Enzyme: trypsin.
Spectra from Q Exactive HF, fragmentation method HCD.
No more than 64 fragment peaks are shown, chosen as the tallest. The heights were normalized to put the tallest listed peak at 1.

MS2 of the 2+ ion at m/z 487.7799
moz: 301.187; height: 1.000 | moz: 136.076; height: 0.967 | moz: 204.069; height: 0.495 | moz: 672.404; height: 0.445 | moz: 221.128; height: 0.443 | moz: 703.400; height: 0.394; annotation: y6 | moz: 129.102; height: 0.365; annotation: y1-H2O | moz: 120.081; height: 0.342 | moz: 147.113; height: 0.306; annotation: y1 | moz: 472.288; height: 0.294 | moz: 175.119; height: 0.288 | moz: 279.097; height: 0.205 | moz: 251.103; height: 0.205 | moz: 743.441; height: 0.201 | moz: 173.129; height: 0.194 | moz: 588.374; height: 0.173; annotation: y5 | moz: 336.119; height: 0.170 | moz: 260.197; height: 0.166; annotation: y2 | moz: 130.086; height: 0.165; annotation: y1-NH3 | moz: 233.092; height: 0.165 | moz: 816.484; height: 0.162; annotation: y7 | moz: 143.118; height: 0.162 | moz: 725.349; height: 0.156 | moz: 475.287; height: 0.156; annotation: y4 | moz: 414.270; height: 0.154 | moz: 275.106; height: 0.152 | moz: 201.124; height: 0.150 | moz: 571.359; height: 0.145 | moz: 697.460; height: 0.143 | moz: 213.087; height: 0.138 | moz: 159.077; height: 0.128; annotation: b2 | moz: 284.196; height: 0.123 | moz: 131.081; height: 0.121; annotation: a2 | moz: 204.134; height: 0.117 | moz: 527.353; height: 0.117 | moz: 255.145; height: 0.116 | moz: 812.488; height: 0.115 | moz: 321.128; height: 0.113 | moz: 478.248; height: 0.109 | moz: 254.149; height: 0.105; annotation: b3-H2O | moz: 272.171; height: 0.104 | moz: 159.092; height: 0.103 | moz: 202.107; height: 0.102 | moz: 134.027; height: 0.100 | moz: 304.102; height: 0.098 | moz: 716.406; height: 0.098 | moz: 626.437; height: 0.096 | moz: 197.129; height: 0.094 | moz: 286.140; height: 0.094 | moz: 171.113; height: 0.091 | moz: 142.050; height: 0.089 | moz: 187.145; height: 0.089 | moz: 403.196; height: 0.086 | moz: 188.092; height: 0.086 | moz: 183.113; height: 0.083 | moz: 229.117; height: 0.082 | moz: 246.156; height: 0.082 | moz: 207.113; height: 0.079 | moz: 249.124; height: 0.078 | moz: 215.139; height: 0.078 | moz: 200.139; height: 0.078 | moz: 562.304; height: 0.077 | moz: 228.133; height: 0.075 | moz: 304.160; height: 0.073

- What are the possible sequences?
  GTLDLTNLK
Probability correct: 99%

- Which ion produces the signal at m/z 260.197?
  At m/z 260.197: y2, corresponding to the last 2 residues (LK), charge 1+.